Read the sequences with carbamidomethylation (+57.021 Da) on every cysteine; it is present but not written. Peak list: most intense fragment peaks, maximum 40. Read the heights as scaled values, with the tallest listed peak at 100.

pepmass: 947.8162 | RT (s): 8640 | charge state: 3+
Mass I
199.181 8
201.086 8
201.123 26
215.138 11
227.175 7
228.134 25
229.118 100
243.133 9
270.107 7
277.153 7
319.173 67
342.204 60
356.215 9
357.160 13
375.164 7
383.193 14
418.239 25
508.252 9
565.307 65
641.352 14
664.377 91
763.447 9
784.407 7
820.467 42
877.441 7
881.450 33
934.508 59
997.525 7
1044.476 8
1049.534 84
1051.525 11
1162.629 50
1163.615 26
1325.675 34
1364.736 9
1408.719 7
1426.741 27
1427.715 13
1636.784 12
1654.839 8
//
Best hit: VELLGETSIAECLTYLDNGVVFVGSR
Match probability: 0.99
Modifications: only the fixed ones; Intensity explained: 79%; From protein: DNA damage-binding protein 1 (DDB1, Q16531); Species: Homo sapiens; Order taken from the database: V1-E2, L4-E6, T7-L13, G24-R26
Annotated peaks: 199.181: LL-CO internal | 201.086: AE internal | 201.123: a2 | 215.138: LT internal | 227.175: LL internal | 229.118: b2 | 243.133: EL internal | 277.153: YL internal | 319.173: y3 | 342.204: b3 | 356.215: ELL internal | 418.239: y4 | 565.307: y5 | 641.352: b6 | 664.377: y6 | 763.447: y7 | 820.467: y8 | 934.508: y9 | 1049.534: y10 | 1162.629: y11 | 1325.675: y12 | 1408.719: y13-H2O | 1426.741: y13

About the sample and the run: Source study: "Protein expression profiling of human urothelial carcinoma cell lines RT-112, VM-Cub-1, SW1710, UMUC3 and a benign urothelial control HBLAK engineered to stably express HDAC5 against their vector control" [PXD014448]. organism=Homo sapiens. The study examines how stable lentiviral overexpression of HDAC5 changes the proteome of four urothelial carcinoma cell lines (RT112, VM-Cub-1, SW1710, UM-UC-3), each compared with its vector-only control. A benign immortalized urothelial cell line (HBLAK) with vector only was included as a non-cancerous reference. The protease here was trypsin. Recorded with HCD fragmentation (instrument: Q Exactive).